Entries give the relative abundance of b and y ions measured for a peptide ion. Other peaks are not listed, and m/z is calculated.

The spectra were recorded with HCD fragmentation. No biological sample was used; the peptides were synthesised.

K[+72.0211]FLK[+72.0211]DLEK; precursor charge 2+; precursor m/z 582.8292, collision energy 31
147.1128 62 y1+
276.1554 38 y2+
348.1918 52 b2+
389.2395 16 y3+
409.2369 5 y6++
445.2551 3 b6++
461.2758 25 b3+
504.2664 26 y4+
661.3920 11 b4+
704.3825 31 y5+
776.4189 15 b5+
817.4666 100 y6+
889.5029 9 b6+
964.5350 57 y7+
1018.5455 1 b7+

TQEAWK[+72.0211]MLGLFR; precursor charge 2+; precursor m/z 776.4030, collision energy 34
175.1190 80 y1+
230.1135 91 b2+
322.1874 14 y2+
359.1561 38 b3+
430.1932 22 b4+
435.2714 8 y3+
492.2929 43 y4+
605.3770 36 y5+
736.4174 77 y6+
936.5335 88 y7+
947.4291 9 b7+
1122.6128 93 y8+
1193.6499 90 y9+
1322.6925 100 y10+

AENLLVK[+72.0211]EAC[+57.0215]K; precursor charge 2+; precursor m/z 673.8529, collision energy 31
147.1128 25 y1+
201.0870 67 b2+
307.1435 2 y2+
315.1299 100 b3+
378.1806 1 y3+
428.2140 47 b4+
485.2662 4 b8++
507.2232 1 y4+
516.7916 2 y8++
541.2980 10 b5+
600.8001 1 b10++
640.3665 4 b6+
840.4825 2 b7+
969.5251 1 b8+
1040.5623 1 b9+

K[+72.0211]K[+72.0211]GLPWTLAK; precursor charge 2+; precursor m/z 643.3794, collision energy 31
147.1128 66 y1+
218.1499 100 y2+
331.2340 27 y3+
401.2395 36 b2+
427.7422 4 b6++
432.2816 36 y4+
458.2609 22 b3+
570.3266 20 b9++
571.3450 26 b4+
618.3610 12 y5+
715.4138 51 y6+
854.4771 8 b6+
885.5193 49 y8+
955.5247 3 b7+
1085.6354 62 y9+

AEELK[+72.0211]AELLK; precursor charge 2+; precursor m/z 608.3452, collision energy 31
147.1128 34 y1+
201.0870 100 b2+
260.1969 14 y2+
330.1296 39 b3+
373.2809 14 y3+
387.2420 7 y6++
422.2083 1 b7++
443.2137 14 b4+
443.7840 12 y7++
502.3235 16 y4+
572.8266 3 y9++
573.3607 64 y5+
643.3297 6 b5+
714.3668 1 b6+
773.4767 48 y6+
843.4094 2 b7+
886.5608 28 y7+
956.4935 1 b8+
1015.6034 45 y8+
1144.6460 2 y9+

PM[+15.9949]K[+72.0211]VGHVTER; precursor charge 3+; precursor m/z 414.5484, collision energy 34
175.1190 87 y1+
245.0954 20 b2+
304.1616 15 y2+
321.1719 29 y5++
349.6826 12 y6++
369.6838 12 b6++
399.2169 12 y7++
405.2092 94 y3+
445.2115 28 b3+
499.2749 13 y8++
504.2776 100 y4+
544.2800 7 b4+
601.3014 10 b5+
641.3365 21 y5+
698.3580 77 y6+
738.3604 7 b6+
797.4265 46 y7+
997.5425 5 y8+

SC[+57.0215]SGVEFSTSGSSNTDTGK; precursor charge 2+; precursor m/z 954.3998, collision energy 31
147.1128 9 y1+
204.1343 23 y2+
248.0699 67 b2+
305.1819 34 y3+
335.1020 20 b3+
392.1234 46 b4+
420.2089 25 y4+
491.1919 29 b5+
521.2566 26 y5+
527.7360 1 y11++
571.2520 3 y12++
620.2344 20 b6+
635.2995 21 y6+
644.7862 1 y13++
709.3075 1 y14++
722.3315 35 y7+
767.3029 9 b7+
787.3525 1 y16++
809.3635 23 y8+
854.3349 2 b8+
866.3850 53 y9+
910.8838 1 y18++
953.4171 62 y10+
1042.4146 1 b10+
1054.4647 60 y11+
1099.4360 1 b11+
1141.4967 100 y12+
1273.5001 1 b13+
1288.5652 76 y13+
1387.5431 1 b14+
1417.6078 64 y14+
1488.5907 1 b15+
1516.6761 8 y15+
1573.6976 7 y16+
1660.7296 9 y17+

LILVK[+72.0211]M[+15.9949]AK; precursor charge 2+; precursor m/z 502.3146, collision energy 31
147.1128 31 y1+
218.1499 3 y2+
227.1754 66 b2+
332.6885 2 y5++
340.2595 13 b3+
365.1853 10 y3+
389.2306 16 y6++
445.7726 1 y7++
565.3014 30 y4+
664.3698 40 y5+
777.4539 100 y6+
857.5165 1 b7+
890.5380 8 y7+

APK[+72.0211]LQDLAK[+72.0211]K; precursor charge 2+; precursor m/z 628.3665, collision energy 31
147.1128 52 y1+
169.0972 14 b2+
347.2289 100 y2+
369.2133 43 b3+
418.2660 16 y3+
482.2973 9 b4+
531.3501 8 y4+
544.3215 4 y8++
592.8479 81 y9++
610.3559 1 b5+
646.3770 16 y5+
774.4356 17 y6+
838.4669 5 b7+
887.5197 15 y7+
909.5040 2 b8+
1087.6357 12 y8+
1109.6201 3 b9+
1184.6885 3 y9+

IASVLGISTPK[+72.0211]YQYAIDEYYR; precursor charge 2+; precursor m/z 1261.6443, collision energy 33
175.1190 100 y1+
371.2289 25 b4+
630.2882 72 y4+
929.4363 36 y7+
1220.5582 21 y9+
1383.6216 32 y10+
1680.7904 97 y12+
1868.8701 58 y14+

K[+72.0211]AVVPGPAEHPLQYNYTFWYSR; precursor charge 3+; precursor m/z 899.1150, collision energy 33
175.1190 15 y1+
272.1605 51 b2+
371.2289 100 b3+
470.2973 9 b4+
758.3621 8 y5+
780.4145 58 b14++
859.4097 10 y6+
887.9205 10 y13++
1022.4730 14 y7+
1036.4867 7 y16++
1064.9974 8 y17++
1113.5238 49 y18++
1136.0653 6 b19++
1136.5160 6 y8+
1163.0580 14 y19++
1248.1107 25 y21++
1299.5793 12 y9+
1637.7747 44 y12+

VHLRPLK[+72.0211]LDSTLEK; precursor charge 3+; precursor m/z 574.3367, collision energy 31
119.0709 2 b2++
147.1128 57 y1+
237.1346 100 b2+
253.6635 1 b4++
276.1554 23 y2+
289.1632 2 y5++
302.1899 1 b5++
350.2187 11 b3+
389.2395 3 y3+
458.7900 17 b7++
490.2871 6 y4+
503.2768 1 y8++
506.3198 1 b4+
515.3320 9 b8++
572.8455 23 b9++
577.3192 10 y5+
608.3452 11 y10++
616.3615 6 b10++
666.8853 5 b11++
686.3958 13 y11++
692.3461 9 y6+
716.4566 1 b6+
742.9377 89 y12++
787.9487 1 b13++
805.4302 28 y7+
811.4672 25 y13++
916.5727 2 b7+
1005.5463 4 y8+
1029.6567 2 b8+
1144.6837 1 b9+
1215.6831 5 y10+

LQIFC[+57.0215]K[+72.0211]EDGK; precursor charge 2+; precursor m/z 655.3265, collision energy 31
147.1128 25 y1+
204.1343 5 y2+
242.1499 100 b2+
319.1612 9 y3+
355.2340 14 b3+
431.7282 1 b6++
448.2038 16 y4+
502.3024 7 b4+
553.7630 2 b8++
598.7844 3 y9++
648.3199 17 y5+
862.4492 2 b6+

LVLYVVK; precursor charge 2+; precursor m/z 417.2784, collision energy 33
147.1128 58 y1+
213.1598 66 b2+
246.1812 100 y2+
345.2496 49 y3+
508.3130 36 y4+
621.3970 72 y5+
720.4655 26 y6+